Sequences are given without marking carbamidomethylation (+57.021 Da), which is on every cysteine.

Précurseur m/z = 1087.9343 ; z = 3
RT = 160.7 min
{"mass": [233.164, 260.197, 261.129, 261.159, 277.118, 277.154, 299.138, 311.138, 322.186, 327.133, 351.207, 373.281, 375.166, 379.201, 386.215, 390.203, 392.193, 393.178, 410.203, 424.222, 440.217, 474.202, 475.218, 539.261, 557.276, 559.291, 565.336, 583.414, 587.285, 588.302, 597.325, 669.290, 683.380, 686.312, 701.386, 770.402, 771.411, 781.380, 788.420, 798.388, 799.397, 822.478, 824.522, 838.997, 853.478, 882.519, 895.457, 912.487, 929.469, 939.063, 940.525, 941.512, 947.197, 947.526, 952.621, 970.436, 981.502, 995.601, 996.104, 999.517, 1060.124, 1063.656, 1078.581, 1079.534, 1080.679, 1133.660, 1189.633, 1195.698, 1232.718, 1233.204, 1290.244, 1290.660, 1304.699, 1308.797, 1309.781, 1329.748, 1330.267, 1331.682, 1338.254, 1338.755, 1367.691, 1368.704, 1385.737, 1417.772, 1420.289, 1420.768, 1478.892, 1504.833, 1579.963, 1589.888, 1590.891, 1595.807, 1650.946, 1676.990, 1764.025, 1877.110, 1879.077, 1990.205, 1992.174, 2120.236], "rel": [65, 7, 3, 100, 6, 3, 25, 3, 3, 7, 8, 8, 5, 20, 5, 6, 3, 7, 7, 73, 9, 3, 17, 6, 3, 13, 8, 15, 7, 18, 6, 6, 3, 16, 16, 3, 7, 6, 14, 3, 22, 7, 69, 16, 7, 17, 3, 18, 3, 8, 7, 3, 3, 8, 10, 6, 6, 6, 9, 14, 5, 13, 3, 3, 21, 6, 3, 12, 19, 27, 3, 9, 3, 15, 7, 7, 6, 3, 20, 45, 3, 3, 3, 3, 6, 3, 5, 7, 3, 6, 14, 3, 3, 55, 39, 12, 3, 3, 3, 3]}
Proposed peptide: FIYYPNPTFELLSPTGILDQKPGSPIILK, firm
PTMs: none
Calculated mass: 3260.7737 Da
Bond coverage: 20 of 28
Protein match: Plexin-A2 (Plxna2, P70207)
Organism: Mus musculus
Interpreted peaks: 233.16 = a2, 260.20 = y2, 261.16 = b2, 277.12 = int FE, 277.15 = int IY, 299.14 = int YY-CO, 327.13 = int YY, 373.28 = y3, 375.17 = int YPN, 390.20 = int FEL, 410.20 = int PNPT, 424.22 = b3, 440.22 = int IYY, 475.22 = int PTFE, 559.29 = a4, 565.34 = int PGSPII, 583.41 = y5, 587.29 = b4, 588.30 = int PTFEL, 597.33 = int PTGILD, 686.31 = int PNPTFE, 701.39 = int PTFELL, 798.39 = b6, 824.52 = y8, 839.00 = y16++, 882.52 = y17++, 939.06 = y18++, 952.62 = y9, 995.60 = y19++, 996.10 = y19++ isotope, 1060.12 = y20++, 1063.66 = y10-NH3, 1080.68 = y10, 1133.66 = y21++, 1195.70 = y11, 1232.72 = y23++, 1308.80 = y12, 1329.75 = y25-NH3++, 1331.68 = b24-NH3++, 1338.25 = y25++, 1338.76 = y25++ isotope, 1478.89 = y14, 1579.96 = y15, 1676.99 = y16, 1764.03 = y17, 1877.11 = y18, 1990.21 = y19

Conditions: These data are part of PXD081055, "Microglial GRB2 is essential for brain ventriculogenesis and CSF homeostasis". Taxonomy: Mus musculus. For digestion, trypsin was used. Data were collected with HCD fragmentation on Q Exactive Plus.